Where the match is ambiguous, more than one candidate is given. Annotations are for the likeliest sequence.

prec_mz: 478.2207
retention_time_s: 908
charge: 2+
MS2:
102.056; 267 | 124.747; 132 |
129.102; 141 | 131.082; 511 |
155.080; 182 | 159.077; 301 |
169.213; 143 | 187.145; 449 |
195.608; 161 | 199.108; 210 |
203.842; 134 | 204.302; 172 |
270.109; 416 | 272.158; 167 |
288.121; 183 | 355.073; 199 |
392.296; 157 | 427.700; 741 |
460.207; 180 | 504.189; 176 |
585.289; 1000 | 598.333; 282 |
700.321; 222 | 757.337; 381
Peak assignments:
m/z 272.158: y2+ +SR[+10.0083]
m/z 585.289: y5+ +PSE
m/z 700.321: y6+ +D
m/z 757.337: y7+ +G
m/z 427.700: y8++ +P
m/z 199.108: b2+ +TP
m/z 270.109: internal PGD
m/z 102.056: E immonium
Best hit: TPGDPSESR[+10.0083] - firm
Mods: a heavy SILAC label on R9 | Chemical formula: C31[13C]6H60N8[15N]4O17 | Monoisotopic mass: 954.4282 Da | Precursor error: -1.4 ppm | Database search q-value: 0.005 | Protein: Ribonucleases P/MRP protein subunit POP1 (POP1, Q99575) | Organism: Homo sapiens | Neutral mass: 954.427 Da | Order not fixed by the main ion series: P5-E7, S8-R9

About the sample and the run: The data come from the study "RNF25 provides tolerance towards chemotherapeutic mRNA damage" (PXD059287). Sample: Homo sapiens. Sample conditions: strain: HAP1; material: cells; dose: 5 µM; time: 4 hours; extract: diGly (ubiquitin remnant) peptide enrichment. Proteins were cut into peptides with trypsin. Instrument = Q Exactive Plus; fragmentation = HCD.